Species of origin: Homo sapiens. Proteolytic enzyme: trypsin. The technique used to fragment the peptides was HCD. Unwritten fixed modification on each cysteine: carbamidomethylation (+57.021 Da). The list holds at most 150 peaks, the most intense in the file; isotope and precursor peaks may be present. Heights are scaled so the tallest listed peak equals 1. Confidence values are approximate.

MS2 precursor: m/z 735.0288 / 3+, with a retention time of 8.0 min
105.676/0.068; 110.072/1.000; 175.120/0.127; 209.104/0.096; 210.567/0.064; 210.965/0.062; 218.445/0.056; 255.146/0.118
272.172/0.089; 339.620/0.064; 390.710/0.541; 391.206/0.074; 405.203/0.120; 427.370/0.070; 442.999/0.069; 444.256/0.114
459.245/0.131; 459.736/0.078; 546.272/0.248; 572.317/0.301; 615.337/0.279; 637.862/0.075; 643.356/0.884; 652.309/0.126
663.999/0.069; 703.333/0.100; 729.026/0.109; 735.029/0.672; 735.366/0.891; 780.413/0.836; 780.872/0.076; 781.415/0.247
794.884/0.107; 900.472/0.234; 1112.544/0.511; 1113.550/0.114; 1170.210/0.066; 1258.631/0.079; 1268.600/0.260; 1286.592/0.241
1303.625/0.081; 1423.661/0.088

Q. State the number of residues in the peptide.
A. 20 residues.

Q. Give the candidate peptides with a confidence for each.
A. [-17.0265]-QHRPLPSTPDSSHHAQATPR (99%)

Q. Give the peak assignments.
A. 175.120 [y1], 272.172 [y2], 444.256 [y4], 572.317 [y5], 643.356 [y6], 780.413 [y7], 390.710 [y7²⁺], 459.245 [y8²⁺], 546.272 [y10²⁺], 1303.625 [y12], 652.309 [y12²⁺], 794.884 [y15²⁺], 405.203 [b3], 615.337 [b5], 900.472 [b8], 1112.544 [b10], 1286.592 [b12], 1423.661 [b13], 780.872 [b14²⁺], 255.146 [y2-NH3], 391.206 [b7-H2O²⁺], 1268.600 [b12-H2O], 703.333 [b13-H2O²⁺], 729.026 [precursor-H2O³⁺], 735.029 [precursor³⁺], 209.104 [internal HA], 110.072 [immonium H], 735.366 [precursor³⁺ M+1], 781.415 [y7 M+1], 1113.550 [b10 M+1]